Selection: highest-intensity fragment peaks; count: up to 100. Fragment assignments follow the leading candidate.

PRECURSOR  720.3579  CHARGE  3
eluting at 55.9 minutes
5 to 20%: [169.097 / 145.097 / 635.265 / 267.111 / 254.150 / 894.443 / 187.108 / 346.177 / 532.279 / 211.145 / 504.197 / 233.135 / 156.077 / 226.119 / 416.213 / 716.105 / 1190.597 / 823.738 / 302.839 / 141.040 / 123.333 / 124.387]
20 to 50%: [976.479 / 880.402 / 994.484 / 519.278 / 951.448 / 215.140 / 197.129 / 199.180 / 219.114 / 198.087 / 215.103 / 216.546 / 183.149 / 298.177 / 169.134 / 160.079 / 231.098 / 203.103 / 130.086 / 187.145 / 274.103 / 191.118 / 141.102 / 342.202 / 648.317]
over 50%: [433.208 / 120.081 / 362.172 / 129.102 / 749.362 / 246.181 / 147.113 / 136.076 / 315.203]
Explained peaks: {"147.113": "y1 +K", "246.181": "y2 +V", "519.278": "y5 +TGD", "648.317": "y6 +E", "749.362": "y7 +T", "880.402": "y8 +M", "951.448": "y9 +A", "342.202": "b3 +ILD", "994.484": "b9", "129.102": "y1-H2O", "130.086": "y1-NH3", "976.479": "b9-H2O", "1190.597": "b11-H2O", "199.180": "a2", "274.103": "internal DGT"}
Rank 1: ILDLHEDGTITAMTETGDVK
Chance of being right: 0.45
Other contenders: ILDLHEDGTLTAMTETGDVK - 0.45
Leucine and isoleucine cannot be told apart here.

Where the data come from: Sample conditions: material: conidial surface peptides (trypsin shaving); medium: potato dextrose agar. Enzyme: trypsin. Measurements were performed with Q Exactive HF as the instrument.